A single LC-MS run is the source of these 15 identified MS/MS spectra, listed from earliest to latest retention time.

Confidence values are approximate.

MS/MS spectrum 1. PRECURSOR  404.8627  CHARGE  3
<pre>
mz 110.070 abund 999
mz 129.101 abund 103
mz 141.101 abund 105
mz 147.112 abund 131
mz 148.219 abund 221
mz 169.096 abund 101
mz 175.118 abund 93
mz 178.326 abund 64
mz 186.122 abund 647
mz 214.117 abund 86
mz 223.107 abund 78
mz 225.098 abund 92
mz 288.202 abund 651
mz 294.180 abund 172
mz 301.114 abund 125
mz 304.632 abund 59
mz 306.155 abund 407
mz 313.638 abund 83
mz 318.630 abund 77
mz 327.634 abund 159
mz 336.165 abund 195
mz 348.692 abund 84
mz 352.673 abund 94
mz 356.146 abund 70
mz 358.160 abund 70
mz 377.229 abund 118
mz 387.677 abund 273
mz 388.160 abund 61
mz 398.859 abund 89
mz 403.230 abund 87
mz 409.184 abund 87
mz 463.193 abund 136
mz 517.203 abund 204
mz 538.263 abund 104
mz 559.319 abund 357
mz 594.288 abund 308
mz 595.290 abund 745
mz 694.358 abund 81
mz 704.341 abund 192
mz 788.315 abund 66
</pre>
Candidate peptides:
- HSYEHGVDLR [very high]
Mods: none | Calculated mass: 1211.5683 Da | Error: -1.7 ppm | Intensity explained: 43% | Bonds covered: 9 of 9 | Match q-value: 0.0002
Interpreted peaks: y1 +R (175.118), y2 +L (288.202), y3 +D (403.230), y5 +GV (559.319), y6^2 +H (348.692), y9^2 +SYE (538.263), b2 +HS (225.098), b3 +Y (388.160), b4 +E (517.203), b5^2 +H (327.634), b6^2 +G (356.146), b8^2 +VD (463.193), b5-18^2 (318.630), precursor-18^3 (398.859), int(HGVD) (409.184), H immonium (110.070)

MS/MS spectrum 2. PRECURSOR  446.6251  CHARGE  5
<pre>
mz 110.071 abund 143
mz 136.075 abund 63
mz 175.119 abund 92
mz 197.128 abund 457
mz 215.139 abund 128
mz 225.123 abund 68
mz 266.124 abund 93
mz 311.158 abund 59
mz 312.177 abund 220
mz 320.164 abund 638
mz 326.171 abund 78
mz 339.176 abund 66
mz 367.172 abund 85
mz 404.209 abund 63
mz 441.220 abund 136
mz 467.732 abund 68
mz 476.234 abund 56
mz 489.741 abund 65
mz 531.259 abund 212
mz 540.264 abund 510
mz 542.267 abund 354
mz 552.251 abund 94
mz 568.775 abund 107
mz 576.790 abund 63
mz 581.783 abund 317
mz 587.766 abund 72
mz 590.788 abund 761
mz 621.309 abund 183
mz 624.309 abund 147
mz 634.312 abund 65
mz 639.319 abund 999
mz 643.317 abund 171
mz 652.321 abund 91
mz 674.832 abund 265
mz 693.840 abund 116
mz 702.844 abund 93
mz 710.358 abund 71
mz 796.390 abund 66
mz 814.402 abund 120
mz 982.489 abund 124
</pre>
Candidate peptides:
- ELTGAHPSRPSTSTPAPTEHR [high]
Mods: none | Calculated mass: 2228.0934 Da | Error: -1.9 ppm | Intensity explained: 47% | Bonds covered: 7 of 20 | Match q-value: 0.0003 | Protein: Uncharacterized protein (FGENESH: predicted gene_1.396, A0A0K3C7S4) | Position in protein: 8-28
Interpreted peaks: y1 +R (175.119), y2 +H (312.177), y3 +E (441.220), y4 +T (542.267), y5 +P (639.319), y5^2 (320.164), y6 +A (710.358), y7^2 +P (404.209), y5-18 (621.309), y5-18^2 (311.158), b2-18 (225.123), b3-18 (326.171), b13-18^2 (652.321), b14-18^2 (702.844), a2 (215.139), int(GAH) (266.124), int(TGAH) (367.172), H immonium (110.071)

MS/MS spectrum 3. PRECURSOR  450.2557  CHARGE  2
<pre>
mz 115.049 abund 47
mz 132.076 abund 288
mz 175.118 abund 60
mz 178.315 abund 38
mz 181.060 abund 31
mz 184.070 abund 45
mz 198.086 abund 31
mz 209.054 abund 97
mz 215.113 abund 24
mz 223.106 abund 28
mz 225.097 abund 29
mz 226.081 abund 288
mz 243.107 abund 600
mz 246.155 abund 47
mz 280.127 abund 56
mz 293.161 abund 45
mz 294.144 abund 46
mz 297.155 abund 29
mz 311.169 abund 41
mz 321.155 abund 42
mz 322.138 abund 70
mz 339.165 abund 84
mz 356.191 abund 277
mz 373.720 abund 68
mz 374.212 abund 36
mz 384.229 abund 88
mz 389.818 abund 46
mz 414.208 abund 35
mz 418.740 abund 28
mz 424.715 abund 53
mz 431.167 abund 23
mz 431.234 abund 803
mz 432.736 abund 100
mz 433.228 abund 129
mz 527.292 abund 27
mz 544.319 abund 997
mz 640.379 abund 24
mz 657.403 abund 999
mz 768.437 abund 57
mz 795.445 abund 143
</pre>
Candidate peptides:
- NQLIGQAR [very high]
Mods: none | Calculated mass: 898.4985 Da | Error: -1.8 ppm | Intensity explained: 73% | Bonds covered: 6 of 7 | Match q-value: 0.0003
Interpreted peaks: y1 +R (175.118), y2 +A (246.155), y3 +Q (374.212), y4 +G (431.234), y5 +I (544.319), y6 +L (657.403), b2 +NQ (243.107), b3 +L (356.191), y4-17 (414.208), y5-17 (527.292), y6-17 (640.379), y7-17 (768.437), b2-18 (225.097), b2-17 (226.081), b3-17 (339.165), a2 (215.113)

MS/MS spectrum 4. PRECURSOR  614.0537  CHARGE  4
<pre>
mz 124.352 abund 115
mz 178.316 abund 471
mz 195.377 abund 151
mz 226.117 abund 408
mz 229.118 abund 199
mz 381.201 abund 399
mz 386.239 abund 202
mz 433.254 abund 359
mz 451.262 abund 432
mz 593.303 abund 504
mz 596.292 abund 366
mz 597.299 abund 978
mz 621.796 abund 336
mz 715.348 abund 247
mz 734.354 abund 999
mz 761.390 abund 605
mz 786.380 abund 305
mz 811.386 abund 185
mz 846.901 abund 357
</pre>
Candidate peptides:
- RKWDEPQSQSPQPGAPAPPDHK [high]
Mods: none | Calculated mass: 2452.1884 Da | Error: -1.1 ppm | Intensity explained: 66% | Bonds covered: 7 of 21 | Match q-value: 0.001
Interpreted peaks: y5 (593.303), y7 +PA (761.390), y7^2 (381.201), b5 (715.348), b10^2 (621.796), b12^2 +PQ (734.354), b14^2 +PG (811.386), b15^2 +A (846.901), b16^3 +P (597.299), int(PQ) (226.117)

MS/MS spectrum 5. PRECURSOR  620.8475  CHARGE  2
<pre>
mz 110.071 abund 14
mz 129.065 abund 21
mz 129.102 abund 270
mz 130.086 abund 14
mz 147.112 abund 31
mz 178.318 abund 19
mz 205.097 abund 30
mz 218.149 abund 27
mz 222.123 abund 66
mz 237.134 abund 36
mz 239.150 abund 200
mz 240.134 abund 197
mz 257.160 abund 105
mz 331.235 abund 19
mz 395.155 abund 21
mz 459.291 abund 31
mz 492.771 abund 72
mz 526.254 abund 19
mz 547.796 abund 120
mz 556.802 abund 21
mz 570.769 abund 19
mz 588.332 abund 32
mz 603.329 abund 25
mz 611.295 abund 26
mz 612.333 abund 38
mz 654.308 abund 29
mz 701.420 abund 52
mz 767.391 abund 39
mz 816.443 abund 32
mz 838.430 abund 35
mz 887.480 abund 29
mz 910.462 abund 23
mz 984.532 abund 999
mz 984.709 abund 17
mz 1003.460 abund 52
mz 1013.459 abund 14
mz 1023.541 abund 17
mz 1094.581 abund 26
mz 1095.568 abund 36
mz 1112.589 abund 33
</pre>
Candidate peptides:
- KQPADIEQLAK [very high]
Mods: none | Calculated mass: 1239.6823 Da | Error: -1.5 ppm | Intensity explained: 84% | Bonds covered: 10 of 10 | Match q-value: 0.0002
Interpreted peaks: y1 +K (147.112), y2 +A (218.149), y3 +L (331.235), y4 +Q (459.291), y5 +E (588.332), y6 +I (701.420), y7 +D (816.443), y8 +A (887.480), y9 +P (984.532), y9^2 (492.771), y10 +Q (1112.589), y10^2 (556.802), b2 +KQ (257.160), b8 (910.462), b9 +L (1023.541), b10 +A (1094.581), b10^2 (547.796), y1-18 (129.102), y1-17 (130.086), y10-17 (1095.568), b2-18 (239.150), b2-17 (240.134), precursor-17^2 (612.333), int(PADIEQ) (654.308)

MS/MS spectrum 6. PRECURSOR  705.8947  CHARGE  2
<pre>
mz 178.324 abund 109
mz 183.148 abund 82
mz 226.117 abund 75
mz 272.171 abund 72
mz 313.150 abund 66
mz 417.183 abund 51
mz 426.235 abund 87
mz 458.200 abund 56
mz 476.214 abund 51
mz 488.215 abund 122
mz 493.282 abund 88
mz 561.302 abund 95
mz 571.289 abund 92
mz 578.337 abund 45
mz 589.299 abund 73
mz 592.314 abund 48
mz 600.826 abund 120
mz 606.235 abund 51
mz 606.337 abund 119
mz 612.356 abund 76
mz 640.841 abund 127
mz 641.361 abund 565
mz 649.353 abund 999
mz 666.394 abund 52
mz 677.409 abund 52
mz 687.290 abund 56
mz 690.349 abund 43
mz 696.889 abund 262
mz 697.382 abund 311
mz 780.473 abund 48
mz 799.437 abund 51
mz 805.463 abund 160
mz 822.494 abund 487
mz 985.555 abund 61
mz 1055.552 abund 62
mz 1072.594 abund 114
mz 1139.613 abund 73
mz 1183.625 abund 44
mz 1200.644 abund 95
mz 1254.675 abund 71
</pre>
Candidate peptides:
- IPQSYPLPSRPR [very high]
Mods: none | Calculated mass: 1409.7779 Da | Error: -2.2 ppm | Intensity explained: 73% | Bonds covered: 7 of 11 | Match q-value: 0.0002
Interpreted peaks: y2 +PR (272.171), y5 +PSR (612.356), y7 +PL (822.494), y8 +Y (985.555), y8^2 (493.282), y9 +S (1072.594), y10 +Q (1200.644), y10^2 (600.826), y11^2 +P (649.353), b4 (426.235), b5 +Y (589.299), b7 +PL (799.437), b10 +PSR (1139.613), y7-17 (805.463), y9-17 (1055.552), y10-17 (1183.625), y10-17^2 (592.314), y11-17^2 (640.841), b5-18 (571.289), b10-18^2 (561.302), a2 (183.148), precursor-18^2 (696.889), precursor-17^2 (697.382), int(PQ) (226.117), int(PQS) (313.150), int(PQSY) (476.214)

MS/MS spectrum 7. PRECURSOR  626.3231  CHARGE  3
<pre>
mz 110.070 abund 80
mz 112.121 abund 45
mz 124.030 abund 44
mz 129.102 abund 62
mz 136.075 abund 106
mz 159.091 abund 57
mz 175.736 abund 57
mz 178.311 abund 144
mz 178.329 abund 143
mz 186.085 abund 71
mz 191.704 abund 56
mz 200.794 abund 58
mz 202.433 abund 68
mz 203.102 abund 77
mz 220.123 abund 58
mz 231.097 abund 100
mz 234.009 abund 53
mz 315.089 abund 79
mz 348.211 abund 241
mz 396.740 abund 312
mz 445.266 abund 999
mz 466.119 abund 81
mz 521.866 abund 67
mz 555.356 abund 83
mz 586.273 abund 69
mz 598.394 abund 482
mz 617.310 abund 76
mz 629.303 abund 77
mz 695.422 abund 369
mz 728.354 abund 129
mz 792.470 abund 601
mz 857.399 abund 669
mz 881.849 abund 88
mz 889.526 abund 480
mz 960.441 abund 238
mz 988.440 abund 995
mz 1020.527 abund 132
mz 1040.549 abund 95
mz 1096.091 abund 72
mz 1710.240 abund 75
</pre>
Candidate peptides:
- EREVDVEMPPPPKPTR [high]
Mods: none | Calculated mass: 1875.9513 Da | Error: -2.0 ppm | Intensity explained: 65% | Bonds covered: 5 of 15 | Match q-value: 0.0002
Interpreted peaks: y6 (695.422), y6^2 (348.211), y7 +P (792.470), y7^2 (396.740), y8 +P (889.526), y8^2 (445.266), b6 (728.354), b7 +E (857.399), b8 +M (988.440), a8 (960.441)

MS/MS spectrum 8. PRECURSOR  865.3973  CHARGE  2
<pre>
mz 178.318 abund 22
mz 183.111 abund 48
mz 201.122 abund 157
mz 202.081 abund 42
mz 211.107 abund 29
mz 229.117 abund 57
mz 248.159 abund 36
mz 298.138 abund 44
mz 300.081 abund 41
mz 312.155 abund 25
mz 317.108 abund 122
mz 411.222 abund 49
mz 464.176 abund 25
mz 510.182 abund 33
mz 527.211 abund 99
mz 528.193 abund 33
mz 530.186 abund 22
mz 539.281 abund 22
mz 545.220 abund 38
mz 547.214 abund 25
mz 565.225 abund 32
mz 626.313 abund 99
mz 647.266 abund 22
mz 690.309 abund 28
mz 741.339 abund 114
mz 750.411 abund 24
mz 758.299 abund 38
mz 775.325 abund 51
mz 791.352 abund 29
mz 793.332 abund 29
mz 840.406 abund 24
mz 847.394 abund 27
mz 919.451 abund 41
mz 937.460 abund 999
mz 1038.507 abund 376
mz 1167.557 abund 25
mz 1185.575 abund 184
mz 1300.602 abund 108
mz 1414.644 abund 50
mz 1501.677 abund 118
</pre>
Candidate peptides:
- EVSNDFTPVDSQYTK [very high]
Mods: none | Calculated mass: 1728.7843 Da | Error: -2.4 ppm | Intensity explained: 89% | Bonds covered: 12 of 14 | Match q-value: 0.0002
Interpreted peaks: y2 +TK (248.159), y3 +Y (411.222), y4 +Q (539.281), y5 +S (626.313), y6 +D (741.339), y7 +V (840.406), y8 +P (937.460), y9 +T (1038.507), y10 +F (1185.575), y11 +D (1300.602), y12 +N (1414.644), y13 +S (1501.677), b2 +EV (229.117), b5 +SND (545.220), b7 +FT (793.332), y8-18 (919.451), y10-18 (1167.557), b2-18 (211.107), b3-18 (298.138), b5-18 (527.211), b5-17 (528.193), b7-18 (775.325), a2 (201.122), int(SN) (202.081), int(PVD) (312.155), int(SND) (317.108), int(SNDF) (464.176), int(PVDSQY) (690.309)

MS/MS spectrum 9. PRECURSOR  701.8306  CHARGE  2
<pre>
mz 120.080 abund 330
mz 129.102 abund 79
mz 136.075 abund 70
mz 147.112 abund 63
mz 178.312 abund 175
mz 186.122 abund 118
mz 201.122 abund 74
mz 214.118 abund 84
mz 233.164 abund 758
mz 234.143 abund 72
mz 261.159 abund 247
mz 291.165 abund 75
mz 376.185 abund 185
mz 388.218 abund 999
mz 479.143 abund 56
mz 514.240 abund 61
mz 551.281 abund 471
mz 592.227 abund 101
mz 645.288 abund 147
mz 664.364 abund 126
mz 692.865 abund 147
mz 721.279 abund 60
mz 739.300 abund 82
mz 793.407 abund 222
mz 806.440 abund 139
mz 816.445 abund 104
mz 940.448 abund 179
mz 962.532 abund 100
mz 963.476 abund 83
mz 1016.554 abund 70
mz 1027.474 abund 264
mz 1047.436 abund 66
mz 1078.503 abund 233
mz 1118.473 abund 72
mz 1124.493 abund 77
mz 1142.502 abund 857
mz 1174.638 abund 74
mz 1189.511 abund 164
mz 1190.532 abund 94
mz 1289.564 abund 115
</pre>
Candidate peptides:
- LFDSM[Oxidation]EIYPGSK [very high]
Mods: oxidation on M5 | Calculated mass: 1401.6486 Da | Error: -1.4 ppm | Intensity explained: 79% | Bonds covered: 11 of 11 | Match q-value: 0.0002
Interpreted peaks: y1 +K (147.112), y2 +S (234.143), y3 +G (291.165), y4 +P (388.218), y5 +Y (551.281), y6 +I (664.364), y7 +E (793.407), y8 +M[Oxidation] (940.448), y9 +S (1027.474), y9^2 (514.240), y10 +D (1142.502), y11 +F (1289.564), y11^2 (645.288), b2 +LF (261.159), b3 +D (376.185), b6 +SM[Oxidation]E (739.300), y1-18 (129.102), y9-64 (963.476), y10-64 (1078.503), y10-18 (1124.493), b6-18 (721.279), a2 (233.164), int(DSM[Oxidation]E) (479.143), F immonium (120.080), Y immonium (136.075)

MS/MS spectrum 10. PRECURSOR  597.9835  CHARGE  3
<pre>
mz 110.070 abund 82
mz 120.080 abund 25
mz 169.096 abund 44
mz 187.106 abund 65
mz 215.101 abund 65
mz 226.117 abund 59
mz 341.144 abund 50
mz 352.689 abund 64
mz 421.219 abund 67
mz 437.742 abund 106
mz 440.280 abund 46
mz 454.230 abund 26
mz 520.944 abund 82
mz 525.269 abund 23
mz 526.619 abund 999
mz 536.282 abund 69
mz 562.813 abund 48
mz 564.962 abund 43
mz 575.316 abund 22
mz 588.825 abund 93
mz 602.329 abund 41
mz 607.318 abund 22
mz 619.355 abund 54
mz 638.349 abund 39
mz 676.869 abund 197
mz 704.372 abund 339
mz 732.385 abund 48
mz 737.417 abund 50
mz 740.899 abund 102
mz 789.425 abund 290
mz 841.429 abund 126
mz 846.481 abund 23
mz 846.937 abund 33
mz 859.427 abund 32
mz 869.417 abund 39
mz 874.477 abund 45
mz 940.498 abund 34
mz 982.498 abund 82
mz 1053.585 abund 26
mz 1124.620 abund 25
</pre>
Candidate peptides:
- VDPQDLALVHPAPTYR [very high]
Mods: none | Calculated mass: 1790.9315 Da | Error: -1.6 ppm | Intensity explained: 82% | Bonds covered: 12 of 15 | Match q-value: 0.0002
Interpreted peaks: y4 (536.282), y5 +A (607.318), y6 +P (704.372), y6^2 (352.689), y7 +H (841.429), y7^2 (421.219), y8 +V (940.498), y9 +L (1053.585), y10 +A (1124.620), y10^2 (562.813), y11^2 +L (619.355), y12^2 +D (676.869), y13^2 +Q (740.899), y14^2 +P (789.425), y14^3 (526.619), y15^2 +D (846.937), y15^3 (564.962), b2 +VD (215.101), y13-17^2 (732.385), a2 (187.106), int(PA) (169.096), int(PQ) (226.117), int(DPQ) (341.144), int(PQDL) (454.230), int(PQDLA) (525.269), int(PQDLAL) (638.349), H immonium (110.070)

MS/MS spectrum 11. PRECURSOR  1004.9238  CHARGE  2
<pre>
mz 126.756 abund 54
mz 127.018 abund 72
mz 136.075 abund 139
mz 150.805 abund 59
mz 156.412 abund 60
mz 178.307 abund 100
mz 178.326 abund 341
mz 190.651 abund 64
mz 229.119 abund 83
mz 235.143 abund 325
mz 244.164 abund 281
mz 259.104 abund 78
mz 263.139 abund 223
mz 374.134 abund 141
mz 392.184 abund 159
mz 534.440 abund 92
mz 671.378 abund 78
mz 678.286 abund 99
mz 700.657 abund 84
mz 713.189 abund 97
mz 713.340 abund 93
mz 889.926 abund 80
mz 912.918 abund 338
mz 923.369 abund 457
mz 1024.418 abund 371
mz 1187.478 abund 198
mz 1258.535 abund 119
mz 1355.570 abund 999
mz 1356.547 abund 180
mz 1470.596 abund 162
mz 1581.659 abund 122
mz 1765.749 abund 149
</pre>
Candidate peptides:
- YVEFDPAYTPEDDYER [very high]
Mods: none | Calculated mass: 2007.8374 Da | Error: -2.2 ppm | Intensity explained: 57% | Bonds covered: 8 of 15 | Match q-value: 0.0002
Interpreted peaks: y7 (923.369), y8 +T (1024.418), y9 +Y (1187.478), y10 +A (1258.535), y11 +P (1355.570), y11^2 (678.286), y12 +D (1470.596), b2 +YV (263.139), b3 +E (392.184), a2 (235.143), int(VE) (229.119), Y immonium (136.075)

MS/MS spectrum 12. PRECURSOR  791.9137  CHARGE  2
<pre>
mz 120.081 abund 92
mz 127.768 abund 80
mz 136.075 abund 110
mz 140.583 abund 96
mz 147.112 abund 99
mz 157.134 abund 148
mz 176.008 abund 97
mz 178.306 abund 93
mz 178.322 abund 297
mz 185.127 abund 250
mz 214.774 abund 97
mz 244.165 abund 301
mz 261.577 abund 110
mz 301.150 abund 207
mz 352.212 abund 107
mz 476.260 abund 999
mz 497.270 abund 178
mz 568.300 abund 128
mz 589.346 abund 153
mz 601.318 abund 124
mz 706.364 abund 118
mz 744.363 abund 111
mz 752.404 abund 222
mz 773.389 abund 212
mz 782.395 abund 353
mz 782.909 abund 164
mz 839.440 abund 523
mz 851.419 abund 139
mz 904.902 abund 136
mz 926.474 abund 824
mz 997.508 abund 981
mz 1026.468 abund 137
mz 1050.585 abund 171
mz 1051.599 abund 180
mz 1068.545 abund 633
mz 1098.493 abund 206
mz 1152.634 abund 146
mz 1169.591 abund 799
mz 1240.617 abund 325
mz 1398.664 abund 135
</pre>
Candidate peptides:
- LASAATAASSYIPFGR [very high]
Mods: none | Calculated mass: 1581.8151 Da | Error: -1.4 ppm | Intensity explained: 68% | Bonds covered: 10 of 15 | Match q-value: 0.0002
Interpreted peaks: y4 (476.260), y5 +I (589.346), y6 +Y (752.404), y7 +S (839.440), y8 +S (926.474), y9 +A (997.508), y10 +A (1068.545), y11 +T (1169.591), y12 +A (1240.617), b2 +LA (185.127), b6-18 (497.270), b7-18 (568.300), a2 (157.134), a3 (244.165), precursor-18^2 (782.909), int(ASAA) (301.150), F immonium (120.081), Y immonium (136.075)

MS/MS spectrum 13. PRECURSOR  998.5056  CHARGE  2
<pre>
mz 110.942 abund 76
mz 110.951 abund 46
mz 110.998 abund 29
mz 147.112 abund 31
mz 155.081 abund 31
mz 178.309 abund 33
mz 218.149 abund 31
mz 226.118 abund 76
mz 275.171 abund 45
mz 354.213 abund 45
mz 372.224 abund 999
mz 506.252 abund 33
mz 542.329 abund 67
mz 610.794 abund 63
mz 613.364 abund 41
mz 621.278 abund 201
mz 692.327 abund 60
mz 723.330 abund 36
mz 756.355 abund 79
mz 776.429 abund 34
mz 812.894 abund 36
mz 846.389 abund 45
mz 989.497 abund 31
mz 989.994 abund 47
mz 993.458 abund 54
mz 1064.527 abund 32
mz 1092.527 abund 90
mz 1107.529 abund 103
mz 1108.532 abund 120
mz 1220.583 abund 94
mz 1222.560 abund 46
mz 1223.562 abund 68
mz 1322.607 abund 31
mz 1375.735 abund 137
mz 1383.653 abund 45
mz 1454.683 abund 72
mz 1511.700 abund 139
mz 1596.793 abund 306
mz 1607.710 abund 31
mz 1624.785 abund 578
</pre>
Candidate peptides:
- YWRDPGAFVQYAGIPGAK [very high]
Mods: none | Calculated mass: 1995.0003 Da | Error: -1.8 ppm | Intensity explained: 85% | Bonds covered: 13 of 17 | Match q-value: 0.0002 | Protein: Amino acid transporter (FGENESH: predicted gene_11.325, A0A0K3CLZ8) | Position in protein: 213-230
Interpreted peaks: y1 +K (147.112), y2 +A (218.149), y3 +G (275.171), y4 +P (372.224), y6 +GI (542.329), y7 +A (613.364), y8 +Y (776.429), y14 (1375.735), b3 +YWR (506.252), b4 +D (621.278), b7 +PGA (846.389), b8 +F (993.458), b9 +V (1092.527), b10 +Q (1220.583), b10^2 (610.794), b11 +Y (1383.653), b11^2 (692.327), b12 +A (1454.683), b13 +G (1511.700), b13^2 (756.355), b14 +I (1624.785), b14^2 (812.894), y4-18 (354.213), a9 (1064.527), a14 (1596.793), precursor-18^2 (989.497), precursor-17^2 (989.994), int(PG) (155.081), int(PGA) (226.118)

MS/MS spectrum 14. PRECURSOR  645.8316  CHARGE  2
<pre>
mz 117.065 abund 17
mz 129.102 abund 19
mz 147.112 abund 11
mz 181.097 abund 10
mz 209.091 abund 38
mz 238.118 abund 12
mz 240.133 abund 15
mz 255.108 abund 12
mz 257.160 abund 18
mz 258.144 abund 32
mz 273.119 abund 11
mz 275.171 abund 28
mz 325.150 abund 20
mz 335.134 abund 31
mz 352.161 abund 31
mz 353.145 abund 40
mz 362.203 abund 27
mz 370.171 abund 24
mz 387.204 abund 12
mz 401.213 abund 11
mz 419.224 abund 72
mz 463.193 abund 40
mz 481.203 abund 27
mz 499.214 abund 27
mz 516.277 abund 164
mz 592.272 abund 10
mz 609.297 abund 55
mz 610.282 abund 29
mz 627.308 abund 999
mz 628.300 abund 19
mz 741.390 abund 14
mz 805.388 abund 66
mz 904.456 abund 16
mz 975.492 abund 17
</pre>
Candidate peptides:
- LAMAVPDM[Oxidation]WIK [high]
Mods: oxidation on M8 | Calculated mass: 1289.6512 Da | Error: -2.0 ppm | Intensity explained: 8% | Bonds covered: 4 of 10 | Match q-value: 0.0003
Interpreted peaks: y1 +K (147.112), y6 (805.388), y7 +V (904.456), y8 +A (975.492), b4 (387.204), y1-18 (129.102), y6-64 (741.390)

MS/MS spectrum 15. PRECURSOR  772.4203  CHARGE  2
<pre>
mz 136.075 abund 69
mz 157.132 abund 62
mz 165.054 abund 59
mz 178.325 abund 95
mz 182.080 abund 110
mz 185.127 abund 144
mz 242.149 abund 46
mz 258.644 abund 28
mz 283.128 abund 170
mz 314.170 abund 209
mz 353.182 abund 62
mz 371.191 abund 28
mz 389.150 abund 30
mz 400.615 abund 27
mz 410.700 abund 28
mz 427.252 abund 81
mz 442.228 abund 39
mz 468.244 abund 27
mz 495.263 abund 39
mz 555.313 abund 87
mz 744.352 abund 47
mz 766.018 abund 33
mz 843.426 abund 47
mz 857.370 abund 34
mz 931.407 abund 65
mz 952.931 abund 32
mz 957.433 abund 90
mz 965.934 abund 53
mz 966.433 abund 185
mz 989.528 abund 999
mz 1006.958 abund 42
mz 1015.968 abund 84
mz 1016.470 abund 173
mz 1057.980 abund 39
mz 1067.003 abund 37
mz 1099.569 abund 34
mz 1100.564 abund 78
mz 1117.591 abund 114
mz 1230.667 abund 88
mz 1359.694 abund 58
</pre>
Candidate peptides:
- LAELQPQIEEFVK [high]
Mods: none | Calculated mass: 1542.8294 Da | Error: -2.1 ppm | Intensity explained: 59% | Bonds covered: 4 of 12 | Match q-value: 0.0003
Interpreted peaks: y8 (989.528), y8^2 (495.263), y9 +Q (1117.591), y10 +L (1230.667), y11 +E (1359.694), b2 +LA (185.127), b3 +E (314.170), b4 +L (427.252), b5 +Q (555.313), y9-18 (1099.569), y9-17 (1100.564), a2 (157.132), int(LQ) (242.149), int(ELQ-18) (353.182), int(ELQ) (371.191), int(AELQ) (442.228), int(ELQP) (468.244), int(PQIEEF) (744.352)

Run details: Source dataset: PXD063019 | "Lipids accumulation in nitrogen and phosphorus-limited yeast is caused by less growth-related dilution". Species in the dataset: Yarrowia lipolytica and Rhodotorula toruloides. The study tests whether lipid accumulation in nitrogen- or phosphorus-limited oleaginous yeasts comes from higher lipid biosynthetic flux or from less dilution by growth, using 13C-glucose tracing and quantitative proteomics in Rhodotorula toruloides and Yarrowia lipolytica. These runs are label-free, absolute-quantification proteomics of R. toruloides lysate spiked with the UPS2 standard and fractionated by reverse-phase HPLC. Sample conditions: strain: IFO0880; material: cells; method: label-free data-dependent acquisition, Orbitrap Fusion Lumos. Proteins were cut into peptides with trypsin. Fragmentation was done with HCD.